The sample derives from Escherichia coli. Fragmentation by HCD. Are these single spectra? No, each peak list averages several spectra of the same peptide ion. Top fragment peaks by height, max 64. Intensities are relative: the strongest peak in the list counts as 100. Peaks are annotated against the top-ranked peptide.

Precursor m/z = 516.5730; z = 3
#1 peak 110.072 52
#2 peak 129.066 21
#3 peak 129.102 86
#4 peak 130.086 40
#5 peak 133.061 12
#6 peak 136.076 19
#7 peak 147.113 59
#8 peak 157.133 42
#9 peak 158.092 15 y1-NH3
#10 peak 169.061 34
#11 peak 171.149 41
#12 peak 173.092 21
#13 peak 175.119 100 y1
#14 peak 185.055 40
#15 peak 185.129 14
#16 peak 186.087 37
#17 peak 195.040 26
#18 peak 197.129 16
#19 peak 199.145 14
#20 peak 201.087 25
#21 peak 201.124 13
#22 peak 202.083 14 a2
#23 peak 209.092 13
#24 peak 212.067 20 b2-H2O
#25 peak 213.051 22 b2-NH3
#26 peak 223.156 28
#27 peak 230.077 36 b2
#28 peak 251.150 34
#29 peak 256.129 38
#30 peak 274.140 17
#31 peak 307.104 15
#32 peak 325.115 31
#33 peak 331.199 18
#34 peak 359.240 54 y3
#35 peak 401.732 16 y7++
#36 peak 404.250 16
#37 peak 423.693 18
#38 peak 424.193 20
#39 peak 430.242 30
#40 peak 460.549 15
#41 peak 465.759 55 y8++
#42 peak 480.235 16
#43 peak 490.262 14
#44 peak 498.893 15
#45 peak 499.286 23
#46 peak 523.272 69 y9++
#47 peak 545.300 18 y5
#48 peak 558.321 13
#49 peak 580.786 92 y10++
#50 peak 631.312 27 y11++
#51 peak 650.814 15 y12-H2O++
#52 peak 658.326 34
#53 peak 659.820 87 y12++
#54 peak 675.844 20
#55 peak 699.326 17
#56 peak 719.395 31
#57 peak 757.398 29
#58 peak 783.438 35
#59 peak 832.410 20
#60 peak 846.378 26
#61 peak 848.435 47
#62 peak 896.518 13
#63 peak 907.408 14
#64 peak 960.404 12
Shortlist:
  DNGTDDQTRADIAR (confidence 99%)
Chemical formula: C59H98N22O27
Theoretical neutral mass: 1546.6972 Da
Organism: Escherichia coli
Residues the ladder does not order: D1-N2, T8-R9, A10-D11, I12-A13